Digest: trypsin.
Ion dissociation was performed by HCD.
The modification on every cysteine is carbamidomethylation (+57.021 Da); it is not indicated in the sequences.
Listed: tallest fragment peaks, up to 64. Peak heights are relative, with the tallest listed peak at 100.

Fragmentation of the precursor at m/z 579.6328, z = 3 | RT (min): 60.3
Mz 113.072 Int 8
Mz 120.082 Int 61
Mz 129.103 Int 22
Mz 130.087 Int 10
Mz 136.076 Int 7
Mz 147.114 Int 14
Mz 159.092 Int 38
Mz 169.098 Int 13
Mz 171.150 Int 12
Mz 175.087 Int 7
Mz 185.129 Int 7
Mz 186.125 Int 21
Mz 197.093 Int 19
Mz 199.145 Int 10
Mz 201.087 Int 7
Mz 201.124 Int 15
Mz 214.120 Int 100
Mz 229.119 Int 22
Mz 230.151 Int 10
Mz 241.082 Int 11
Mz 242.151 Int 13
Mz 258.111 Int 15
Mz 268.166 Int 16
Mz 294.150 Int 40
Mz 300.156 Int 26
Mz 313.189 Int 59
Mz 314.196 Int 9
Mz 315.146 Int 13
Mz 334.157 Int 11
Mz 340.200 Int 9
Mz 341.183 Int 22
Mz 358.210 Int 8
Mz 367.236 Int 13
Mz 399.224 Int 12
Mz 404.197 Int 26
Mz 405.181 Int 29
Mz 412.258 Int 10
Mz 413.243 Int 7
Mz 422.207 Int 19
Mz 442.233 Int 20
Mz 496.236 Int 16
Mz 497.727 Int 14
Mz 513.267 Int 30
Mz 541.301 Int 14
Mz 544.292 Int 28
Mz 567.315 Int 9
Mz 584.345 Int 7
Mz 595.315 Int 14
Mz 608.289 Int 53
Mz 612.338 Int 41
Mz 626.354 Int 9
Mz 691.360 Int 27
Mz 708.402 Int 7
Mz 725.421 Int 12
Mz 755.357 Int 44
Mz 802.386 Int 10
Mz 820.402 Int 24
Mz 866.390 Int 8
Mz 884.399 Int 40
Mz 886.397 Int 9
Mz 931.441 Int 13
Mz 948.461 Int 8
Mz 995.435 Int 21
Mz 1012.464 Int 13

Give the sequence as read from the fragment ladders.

Precursor record: m/z 579.6328 | charge 3+ | neutral mass 1735.877 Da.

The y series goes from the C-terminus, and its starting value is water plus a proton (19.018):
y1 147.114: +128.096 = K
y2 294.150: +147.036 = M(+15.99)
y3 422.207: +128.057 = Q
y4 608.289: +186.082 = W
y5 755.357: +147.068 = F
y6 884.399: +129.042 = E
y7 1012.464: +128.065 = Q
What remains between the final y ion and the whole peptide (MH+)? 724.42 = a gap (residues unknown)

b series, reading in from the N-terminus, initial value a proton (1.007):
b2 214.120: +213.113 = a gap consistent with G + R, or N + V
b3 313.189: +99.069 = V
b4 412.258: +99.069 = V
b5 541.301: +129.043 = E
b6 612.338: +71.037 = A
b7 725.421: +113.083 = L/I

That gives [213.113]VVEALQEFWQM(+15.99)K; these steps do not settle the rest. Each L may be isoleucine.

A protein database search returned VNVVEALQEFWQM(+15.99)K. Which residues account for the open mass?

VN accounts for the 213.113 gap (calc. 213.111).
Peptide mass: 1735.860 Da (calculated).

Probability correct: 99%
What each peak is:
214.12  b2
120.08  immonium F
313.19  b3
608.29  y4
755.36  y5
612.34  b6
884.40  y6
294.15  y2
159.09  immonium W
405.18  y3-17
544.29  y4-64
691.36  y5-64
300.16  int VEA
404.20  y3-18
820.40  y6-64
229.12  int VE
129.10  y1-18
186.13  a2
995.44  y7-17
442.23  int NVVE
197.09  b2-17
422.21  y3
201.12  int VE-28
258.11  int QE
595.32  b6-17
497.73  y7-18^2+
147.11  y1
541.30  b5
1012.46  y7
315.15  int WQ
242.15  int LQ
171.15  int VV-28
725.42  b7
399.22  int VVEA
334.16  int FW
412.26  b4
130.09  y1-17
230.15  y2-64
199.15  int VV
948.46  y7-64
866.39  y6-18
358.21  y3-64
584.35  a6
413.24  int VEAL
201.09  int EA
708.40  b7-17
185.13  int AL